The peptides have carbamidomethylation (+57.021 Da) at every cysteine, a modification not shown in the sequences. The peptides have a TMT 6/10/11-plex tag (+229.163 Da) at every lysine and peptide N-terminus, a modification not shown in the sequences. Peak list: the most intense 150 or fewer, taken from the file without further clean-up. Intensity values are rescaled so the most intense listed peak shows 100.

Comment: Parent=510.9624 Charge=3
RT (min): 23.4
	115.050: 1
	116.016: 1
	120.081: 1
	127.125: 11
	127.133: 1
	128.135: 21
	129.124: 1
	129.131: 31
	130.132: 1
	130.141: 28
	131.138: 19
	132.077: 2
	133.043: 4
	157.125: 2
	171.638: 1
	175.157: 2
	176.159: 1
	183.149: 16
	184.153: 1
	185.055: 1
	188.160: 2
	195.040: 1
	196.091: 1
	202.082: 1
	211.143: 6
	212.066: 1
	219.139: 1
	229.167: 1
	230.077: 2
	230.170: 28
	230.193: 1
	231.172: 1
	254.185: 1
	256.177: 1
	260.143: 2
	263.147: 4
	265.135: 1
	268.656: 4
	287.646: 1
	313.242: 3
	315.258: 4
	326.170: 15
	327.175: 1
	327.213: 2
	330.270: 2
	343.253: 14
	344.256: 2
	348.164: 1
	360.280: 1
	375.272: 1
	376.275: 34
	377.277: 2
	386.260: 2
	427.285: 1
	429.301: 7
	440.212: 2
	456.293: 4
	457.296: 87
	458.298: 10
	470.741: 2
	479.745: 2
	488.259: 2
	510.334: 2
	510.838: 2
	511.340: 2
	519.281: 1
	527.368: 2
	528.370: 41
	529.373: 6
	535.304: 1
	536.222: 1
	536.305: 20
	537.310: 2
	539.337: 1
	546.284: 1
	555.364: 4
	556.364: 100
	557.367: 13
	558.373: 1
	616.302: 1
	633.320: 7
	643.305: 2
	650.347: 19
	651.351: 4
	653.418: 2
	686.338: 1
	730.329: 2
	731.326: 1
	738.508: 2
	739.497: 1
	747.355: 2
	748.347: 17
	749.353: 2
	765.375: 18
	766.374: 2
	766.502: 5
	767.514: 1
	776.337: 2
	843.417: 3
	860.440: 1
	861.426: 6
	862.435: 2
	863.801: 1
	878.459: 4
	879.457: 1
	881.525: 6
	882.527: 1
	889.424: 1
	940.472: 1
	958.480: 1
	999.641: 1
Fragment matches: y1 +K 376.275, y2 +C 536.305, y2 2+ 268.656, y3 +N 650.347, y4 +D 765.375, y5 +L 878.459, y6 2+ +P 488.259, b1 +L 343.253, b2 +N 457.296, b3 +V 556.364, b4 +P 653.418, b5 +L 766.502, b6 +D 881.525, y2-NH3 519.281, y2-NH3 2+ 260.143, y3-NH3 633.320, y4-NH3 748.347, y5-H2O 860.440, y5-NH3 861.426, y6-NH3 958.480, y6-NH3 2+ 479.745, b3-NH3 539.337, a1 315.258, a2 429.301, a3 528.370, a5 738.508, internal PL-CO 183.149, internal DN-CO 202.082, internal PL 211.143, internal DN 230.077, internal PLD 326.170, internal PLDN 440.212, immonium C(cam) 133.043, whole tag 230.170, reporter ion 127.125, reporter ion 127.133, reporter ion 128.135, reporter ion 129.124, reporter ion 129.131, reporter ion 130.132, reporter ion 130.141, reporter ion 131.138, internal PL-CO isotope 184.153, whole tag isotope 231.172, internal PLD isotope 327.175, b1 isotope 344.256, y1 isotope 377.277, b2 isotope 458.298, a3 isotope 529.373, y2 isotope 537.310, b3 isotope 557.367, b3 2nd isotope 558.373, y3 isotope 651.351, y4-NH3 isotope 749.353, y4 isotope 766.374, y5-NH3 isotope 862.435, y5 isotope 879.457, b6 isotope 882.527
Possible identities:
1. LNVPLDNCK (prob. 99%)
Chemical formula: C61[13C]8H117N15[15N]2O19S; Calculated monoisotopic mass: 1529.8641 Da; Intensity explained: 89%; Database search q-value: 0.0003; Neutral mass: 1529.865 Da; Stretches of unproven order: none

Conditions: Material from Gallus gallus was analysed. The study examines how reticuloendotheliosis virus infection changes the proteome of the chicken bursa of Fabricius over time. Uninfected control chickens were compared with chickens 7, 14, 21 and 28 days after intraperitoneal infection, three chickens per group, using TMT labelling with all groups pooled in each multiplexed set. Peptides were produced with trypsin as the protease. Instrument: Q Exactive Plus, HCD.